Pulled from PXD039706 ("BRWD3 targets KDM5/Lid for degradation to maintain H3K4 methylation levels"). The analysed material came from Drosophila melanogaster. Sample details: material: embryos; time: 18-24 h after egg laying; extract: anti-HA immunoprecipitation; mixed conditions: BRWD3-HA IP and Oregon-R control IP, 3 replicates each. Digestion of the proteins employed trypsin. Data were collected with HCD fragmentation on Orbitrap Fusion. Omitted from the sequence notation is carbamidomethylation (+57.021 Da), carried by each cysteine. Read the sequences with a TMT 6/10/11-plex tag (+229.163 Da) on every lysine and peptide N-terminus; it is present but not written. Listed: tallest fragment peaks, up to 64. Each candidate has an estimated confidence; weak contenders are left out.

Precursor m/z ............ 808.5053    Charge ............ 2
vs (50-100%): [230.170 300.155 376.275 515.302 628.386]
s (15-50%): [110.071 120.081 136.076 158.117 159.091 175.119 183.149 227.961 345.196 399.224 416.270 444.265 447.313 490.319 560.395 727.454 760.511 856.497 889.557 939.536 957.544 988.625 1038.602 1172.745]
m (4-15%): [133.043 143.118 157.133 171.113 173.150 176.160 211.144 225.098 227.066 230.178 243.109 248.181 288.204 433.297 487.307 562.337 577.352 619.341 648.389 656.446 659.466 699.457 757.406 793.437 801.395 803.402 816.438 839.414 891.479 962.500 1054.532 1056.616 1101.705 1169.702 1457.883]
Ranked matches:
1) DVALVETVIAK (confident)
Modified residues: only the fixed ones | Elemental formula: C68[13C]8H132N14[15N]2O21 | Matched intensity: 58% | Backbone bonds with an ion: 10 of 10 | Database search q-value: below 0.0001 | Protein match: serine--tRNA ligase (SerRS, Q9VQL1) | Protein's organism: Drosophila melanogaster | Stretches of unproven order: none
Assigned peaks: 376.275: y1, 447.313: y2, 560.395: y3, 659.466: y4, 760.511: y5, 889.557: y6, 988.625: y7, 1101.705: y8, 1172.745: y9, 345.196: b1, 444.265: b2, 515.302: b3, 628.386: b4, 727.454: b5, 856.497: b6, 957.544: b7, 1056.616: b8, 1169.702: b9, 939.536: b7-H2O, 1038.602: b8-H2O, 416.270: a2, 487.307: a3, 699.457: a5, 143.118: int(VA-CO), 171.113: int(VA), 230.170: tag ion